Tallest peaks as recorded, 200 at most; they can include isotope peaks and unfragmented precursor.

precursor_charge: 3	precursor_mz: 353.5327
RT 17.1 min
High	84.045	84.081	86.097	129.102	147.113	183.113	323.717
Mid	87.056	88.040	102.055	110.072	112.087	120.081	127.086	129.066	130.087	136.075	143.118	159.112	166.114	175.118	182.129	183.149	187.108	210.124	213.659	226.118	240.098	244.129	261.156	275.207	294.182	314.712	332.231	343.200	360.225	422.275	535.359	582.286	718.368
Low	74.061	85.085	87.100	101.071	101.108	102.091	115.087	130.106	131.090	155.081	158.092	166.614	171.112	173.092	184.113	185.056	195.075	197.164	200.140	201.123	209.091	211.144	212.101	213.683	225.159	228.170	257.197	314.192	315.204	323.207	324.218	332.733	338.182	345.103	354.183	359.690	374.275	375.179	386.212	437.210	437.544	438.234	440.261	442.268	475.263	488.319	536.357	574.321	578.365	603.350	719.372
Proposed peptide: QVIDDNVKK [very high]
Modified residues: none
Elemental formula: C45H79N13O16
Calculated mass: 1057.5768 Da
Error: -0.5 ppm
Backbone bonds with an ion: 6 of 8
Neutral mass: 1057.576 Da
Peak annotations: y1 (147.11) | y1^2+ (74.06) | y2 (275.21) | y3 (374.28) | y4 (488.32) | y5 (603.35) | y6 (718.37) | y6^2+ (359.69) | y1-18 (129.10) | y1-17 (130.09) | y2-18 (257.20) | b2-18 (210.12) | b3-18 (323.21) | b4-18 (438.23) | a1 (101.07) | a2 (200.14) | imm Q-17 (84.05) | imm K-17 (84.08) | imm L/I (86.10) | imm N (87.06) | imm D (88.04) | imm K (101.11) | imm K-17 13C (85.09) | imm L/I 13C (87.10) | y1-18 13C (130.11) | y1-17 13C (131.09) | y6 13C (719.37)

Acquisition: Species: Dreissena polymorpha. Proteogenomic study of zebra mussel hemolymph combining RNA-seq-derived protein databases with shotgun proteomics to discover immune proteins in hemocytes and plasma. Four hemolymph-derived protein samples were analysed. Peptides were produced with trypsin as the protease. For these measurements the instrument was Q Exactive.